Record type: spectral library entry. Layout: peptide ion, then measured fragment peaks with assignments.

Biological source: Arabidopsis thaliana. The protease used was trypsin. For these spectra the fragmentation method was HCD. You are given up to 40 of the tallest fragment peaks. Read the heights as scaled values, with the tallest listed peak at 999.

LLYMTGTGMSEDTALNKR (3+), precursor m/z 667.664
120.081 241
129.102 257
130.086 153
136.076 999 imm(Y)
147.113 149
159.076 56 TG internal
171.077 47
175.119 159 y1
183.149 101
188.103 56
198.087 127 GTG-H2O internal
199.180 741 a2
216.098 120 GTG internal
216.135 51
219.113 365
227.176 320 b2
234.145 227
267.116 207 YM-CO internal
295.111 56 YM internal
299.137 104
359.665 55
390.238 94 b3
397.209 56
417.258 127 y3
517.270 49 y9^2+
530.340 60 y4
557.708 52
589.709 52
601.380 121 y5
634.249 147
702.423 185 y6
707.785 106
721.786 55
722.775 53
739.785 99
740.285 122
741.357 54
753.783 49
817.450 175 y7
1033.525 150 y9
Estimated confidence: 0.99

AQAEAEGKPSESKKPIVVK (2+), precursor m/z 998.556
129.103 722 y1-H2O
147.113 160 y1
166.051 99
183.077 448 b2-NH3
183.150 336 PI-CO internal
186.124 329 GK internal
200.103 864 b2
201.088 469 AE internal
205.409 75
211.144 519 PI internal
226.120 79
232.015 79
246.183 111 y2
254.115 87 b3-NH3
271.140 395 b3
272.124 213 AEA internal
310.214 540 PIV internal
312.119 129
345.250 386 y3
383.158 412 b4-NH3
400.184 171 b4
401.168 174 AEAE internal
438.312 104
471.220 108 b5
512.199 108
529.261 128 PSESK internal
555.387 822 y5
657.364 310
683.485 198 y6
758.229 110
785.378 148 b8
800.516 351
868.478 173
876.479 148
898.596 112
966.567 164
989.554 132 precursor-H2O^2+
995.580 111
1065.641 187
1211.729 999 y11
Estimated confidence: 0.99

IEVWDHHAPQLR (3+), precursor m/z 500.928
110.072 398 imm(H)
129.102 148
147.113 112
159.092 102 imm(W)
175.119 199 y1
183.113 50
185.165 999
197.129 83
201.124 90
209.103 51 HA internal
211.108 47
213.160 425
215.139 467 a2
218.150 303
225.099 36 DH-CO internal
226.119 79 PQ internal
228.135 231
243.134 306 b2
253.094 52 DH internal
275.126 48 HH internal
328.151 49
333.175 78
339.204 35 PQL internal
361.211 106 y6^2+
429.739 201 y7^2+
448.204 144
496.290 101 y4-NH3
513.315 665 y4
561.286 207
571.279 38
571.787 42
580.287 50 y9^2+
584.352 587 y5
671.342 34
672.322 171
689.345 132
721.408 419 y6
788.412 336
858.466 134 y7
973.497 44 y8
Estimated confidence: 0.99

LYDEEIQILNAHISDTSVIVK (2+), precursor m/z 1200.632
110.071 143 imm(H)
129.102 357 y1-H2O
130.087 127 y1-NH3
136.076 629 imm(Y)
147.113 362 y1
185.165 160
217.081 186
242.150 138
243.135 156
245.076 627
246.181 447 y2
249.159 370 a2
259.091 172
279.097 373
354.165 173
355.236 140 IQI internal
356.110 146 DEE-H2O internal
359.265 117 y3
374.120 999 DEE internal
392.179 180 b3
487.202 504 DEEI internal
521.222 118 b4
533.222 156
537.184 144 YDEE internal
646.413 144 y6
650.262 328 b5
763.349 114 b6
836.496 164
848.468 138 y8
891.401 124 b7
960.458 115
961.555 147 y9
1192.615 154
1193.137 176
1245.439 137
1283.667 140
1290.639 142
1509.847 120 y14
1548.106 144
1801.351 134
Estimated confidence: 0.99

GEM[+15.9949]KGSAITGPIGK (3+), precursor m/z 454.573
110.072 487
127.087 195
129.102 747 y1-H2O
130.032 94
130.065 101
130.086 225 y1-NH3
131.081 112
132.081 101
136.076 286
141.066 300
147.059 90
147.113 266 y1
155.082 324
159.077 310 a2
159.092 405
170.060 614
175.119 265
183.149 799
186.123 192 y2-H2O
187.071 127 b2
204.134 959 y2
211.143 93
212.140 100
238.118 92 TGP-H2O internal
252.109 107
256.129 253 TGP internal
266.163 106
276.139 110
317.218 239 y3
334.107 92 b3
341.218 297
414.214 109
414.272 573 y4
471.293 561 y5
572.341 999 y6
613.294 325 b7-CH4SO
658.351 240
677.291 284 b7
685.419 93 y7
722.346 180
Estimated confidence: 0.99